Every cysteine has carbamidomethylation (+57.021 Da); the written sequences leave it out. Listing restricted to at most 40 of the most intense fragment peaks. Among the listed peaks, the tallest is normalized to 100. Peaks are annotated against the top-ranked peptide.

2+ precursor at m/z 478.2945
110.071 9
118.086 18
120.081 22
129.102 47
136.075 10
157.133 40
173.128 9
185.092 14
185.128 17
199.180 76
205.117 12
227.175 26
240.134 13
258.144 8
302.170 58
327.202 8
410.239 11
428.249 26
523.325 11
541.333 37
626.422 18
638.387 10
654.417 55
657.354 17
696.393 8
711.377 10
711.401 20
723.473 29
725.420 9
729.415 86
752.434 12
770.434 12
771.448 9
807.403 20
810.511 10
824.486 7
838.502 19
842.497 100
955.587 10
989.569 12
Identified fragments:
118.086  y1+
205.117  y2+
302.170  y3+
729.415  y7+
842.497  y8+
227.175  b2+
541.333  b5+
654.417  b6+
838.502  b8+
711.401  y7-H2O+
824.486  y8-H2O+
523.325  b5-H2O+
199.180  a2+
626.422  a6+
810.511  a8+
185.092  internal PS
240.134  internal EK-H2O
258.144  internal EK
428.249  internal LEKG
Peptide call: LLEKGLPSV 99%
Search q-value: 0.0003 | From protein: Protein furry homolog (FRY, Q5TBA9) | Order taken from the database: E3-G5

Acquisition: The sample: organism: Homo sapiens infected with Mycobacterium bovis BCG; strain: THP-1; material: macrophage-like cells (PMA-differentiated); treatment: infection with BCG-GFP; extract: HLA class I-bound peptides (W6/32 immunoprecipitation); fraction: pooled odd HPLC fractions. The peptides were analyzed without enzymatic digestion. Which instrument? Orbitrap Fusion Lumos.